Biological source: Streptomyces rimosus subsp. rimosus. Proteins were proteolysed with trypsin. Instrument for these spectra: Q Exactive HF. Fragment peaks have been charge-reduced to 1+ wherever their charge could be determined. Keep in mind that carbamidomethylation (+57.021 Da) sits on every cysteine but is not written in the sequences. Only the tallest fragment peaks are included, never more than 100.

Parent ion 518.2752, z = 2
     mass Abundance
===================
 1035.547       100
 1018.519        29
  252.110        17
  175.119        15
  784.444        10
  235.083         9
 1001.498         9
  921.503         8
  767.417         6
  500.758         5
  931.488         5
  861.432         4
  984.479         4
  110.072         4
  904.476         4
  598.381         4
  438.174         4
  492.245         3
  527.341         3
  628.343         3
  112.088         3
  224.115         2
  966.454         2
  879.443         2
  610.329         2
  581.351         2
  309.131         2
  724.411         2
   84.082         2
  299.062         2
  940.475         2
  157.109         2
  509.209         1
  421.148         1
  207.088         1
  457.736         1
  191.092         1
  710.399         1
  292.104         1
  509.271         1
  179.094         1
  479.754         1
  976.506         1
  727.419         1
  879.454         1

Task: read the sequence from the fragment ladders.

At charge 2+, a precursor m/z of 518.2752 gives a neutral mass of 1034.536 Da.

y series from the C-terminal end, starting value H2O + H+ (19.018):
y1 175.119: +156.101 = R
y? 527.341: +352.222 = a gap, not read here
y? 598.381: +71.040 = A
y? 727.419: +129.038 = E
y? 784.444: +57.025 = G
y? 921.503: +137.059 = H
Whole peptide (MH+) minus the last y ion: 114.04 = N

b series, read from the N-terminus, starting from a proton (1.007):
b2 252.110: +251.103 = a mass that would fit H + N
b3 309.131: +57.021 = G
b4 438.174: +129.043 = E
b5 509.209: +71.035 = A
b? 861.432: +352.223 = a gap, not read here
Delta (MH+ - H2O - last b): 156.10 = R

Partial sequence: NHGEA<352.223>R.

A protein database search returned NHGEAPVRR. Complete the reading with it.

PVR weighs 352.222, for the gap of 352.223.
Calculated mass 1034.537 Da; observed 1034.536 Da.

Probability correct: 0.99
Assigned peaks: 110.072: immonium H | 112.088: immonium R-NH3 | 157.109: y1-H2O | 175.119: y1 | 224.115: a2 | 235.083: b2-NH3 | 252.110: b2 | 292.104: b3-NH3 | 309.131: b3 | 421.148: b4-NH3 | 438.174: b4 | 509.209: b5 | 509.271: precursor-H2O(2+) | 527.341: y4 | 581.351: y5-NH3 | 598.381: y5 | 710.399: y6-NH3 | 727.419: y6 | 767.417: y7-NH3 | 784.444: y7 | 861.432: b8 | 904.476: y8-NH3 | 921.503: y8 | 1035.547: precursor